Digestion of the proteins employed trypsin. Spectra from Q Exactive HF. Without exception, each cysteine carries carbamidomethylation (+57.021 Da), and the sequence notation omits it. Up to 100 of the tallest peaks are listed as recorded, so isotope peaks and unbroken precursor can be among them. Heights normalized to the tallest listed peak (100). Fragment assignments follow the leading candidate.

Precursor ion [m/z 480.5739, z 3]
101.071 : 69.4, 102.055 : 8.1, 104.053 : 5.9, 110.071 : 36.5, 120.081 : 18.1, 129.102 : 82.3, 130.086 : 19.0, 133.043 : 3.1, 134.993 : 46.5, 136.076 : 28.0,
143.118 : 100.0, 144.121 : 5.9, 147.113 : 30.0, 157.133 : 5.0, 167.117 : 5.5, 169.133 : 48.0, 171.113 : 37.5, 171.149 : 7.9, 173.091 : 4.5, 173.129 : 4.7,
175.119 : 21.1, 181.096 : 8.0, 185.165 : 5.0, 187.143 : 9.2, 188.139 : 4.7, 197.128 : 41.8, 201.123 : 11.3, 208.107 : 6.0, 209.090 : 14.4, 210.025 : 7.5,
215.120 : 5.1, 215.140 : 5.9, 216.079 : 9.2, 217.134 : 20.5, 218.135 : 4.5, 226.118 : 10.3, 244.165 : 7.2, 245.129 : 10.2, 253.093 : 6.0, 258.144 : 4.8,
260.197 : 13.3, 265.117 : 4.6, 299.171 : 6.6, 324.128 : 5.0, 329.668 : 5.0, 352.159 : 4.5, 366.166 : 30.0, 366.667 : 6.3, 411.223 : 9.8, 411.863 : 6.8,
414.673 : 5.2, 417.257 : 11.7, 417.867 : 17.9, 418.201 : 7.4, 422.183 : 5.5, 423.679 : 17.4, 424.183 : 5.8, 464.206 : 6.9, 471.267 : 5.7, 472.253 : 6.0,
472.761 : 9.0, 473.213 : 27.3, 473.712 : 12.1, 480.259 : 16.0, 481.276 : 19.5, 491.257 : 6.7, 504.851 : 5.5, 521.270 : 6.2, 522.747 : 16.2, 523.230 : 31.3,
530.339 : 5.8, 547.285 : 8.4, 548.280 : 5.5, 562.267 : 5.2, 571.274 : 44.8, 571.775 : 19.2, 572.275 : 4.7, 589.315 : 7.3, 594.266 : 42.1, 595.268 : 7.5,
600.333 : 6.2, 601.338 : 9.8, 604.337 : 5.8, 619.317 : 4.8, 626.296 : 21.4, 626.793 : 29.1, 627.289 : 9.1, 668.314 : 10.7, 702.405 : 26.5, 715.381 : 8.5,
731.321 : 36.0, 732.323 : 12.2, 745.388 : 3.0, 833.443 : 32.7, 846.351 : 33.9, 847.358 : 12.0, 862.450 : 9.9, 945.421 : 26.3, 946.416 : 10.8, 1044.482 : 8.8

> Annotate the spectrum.
175.12 is y1 +R, 422.18 is y3 +CS, 523.23 is y4 +T, 594.27 is y5 +A, 731.32 is y6 +H, 366.17 is y6^2, 846.35 is y7 +D, 423.68 is y7^2, 945.42 is y8 +V, 473.21 is y8^2, 1044.48 is y9 +V, 522.75 is y9^2, 571.27 is y10^2 +P, 171.11 is b2 +GL, 299.17 is b3 +Q, 414.67 is y7-H2O^2, 464.21 is y8-H2O^2, 562.27 is y10-H2O^2, 626.30 is y11-H2O^2, 626.79 is y11-NH3^2, 143.12 is a2, 169.13 is int. PV-CO, 173.09 is int. AT, 197.13 is int. PV, 226.12 is int. QP, 253.09 is int. DH, 324.13 is int. DHA, 352.16 is int. VDH, 411.22 is int. PVVD, 548.28 is int. PVVDH, 619.32 is int. PVVDHA, 101.07 is imm(Q), 110.07 is imm(H), 133.04 is imm(C(cam)), 144.12 is a2 13C, 366.67 is y6^2 13C, 424.18 is y7^2 13C, 473.71 is y8^2 13C, 571.78 is y10^2 13C, 572.28 is y10^2 13C2, 595.27 is y5 13C, 627.29 is y11-NH3^2 13C, 732.32 is y6 13C, 847.36 is y7 13C, 946.42 is y8 13C

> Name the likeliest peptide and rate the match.
GLQPVVDHATCSR, 99%